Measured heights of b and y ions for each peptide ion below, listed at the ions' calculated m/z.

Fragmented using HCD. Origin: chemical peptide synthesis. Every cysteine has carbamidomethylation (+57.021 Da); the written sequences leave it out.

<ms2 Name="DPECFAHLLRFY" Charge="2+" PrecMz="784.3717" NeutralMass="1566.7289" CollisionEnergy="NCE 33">
<mz_array>182.08 213.09 329.15 342.13 424.74 429.17 460.26 485.25 485.71 502.16 533.80 598.33 613.81 620.30 649.23 678.33 693.83 711.42 720.27 726.86 848.48 857.32 919.51 970.41 1066.58 1083.49 1226.61 1355.66</mz_array>
<intensity_array>5 34 8 45 11 1 5 39 1 19 6 42 33 22 9 14 6 41 12 100 46 8 36 5 26 3 13 1</intensity_array>
<label>"y1" "b2" "y2" "b3" "y6++" "b7++" "y7++" "y3" "b8++" "b4" "y8++" "y4" "y9++" "b10++" "b5" "y10++" "b11++" "y5" "b6" "y11++" "y6" "b7" "y7" "b8" "y8" "b9" "y9" "y10"</label>
</ms2>

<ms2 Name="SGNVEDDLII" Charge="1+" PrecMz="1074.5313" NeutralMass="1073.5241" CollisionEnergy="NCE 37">
<mz_array>145.06 259.10 358.17 487.21 602.24 717.27</mz_array>
<intensity_array>16 100 32 11 8 7</intensity_array>
<label>"b2" "b3" "b4" "b5" "b6" "b7"</label>
</ms2>

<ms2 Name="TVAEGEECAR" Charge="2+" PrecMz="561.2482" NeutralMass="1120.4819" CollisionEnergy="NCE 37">
<mz_array>175.12 201.12 246.16 272.16 406.19 535.23 664.27 721.29 850.34 921.37 1020.44</mz_array>
<intensity_array>13 41 3 9 10 16 5 54 22 100 1</intensity_array>
<label>"y1" "b2" "y2" "b3" "y3" "y4" "y5" "y6" "y7" "y8" "y9"</label>
</ms2>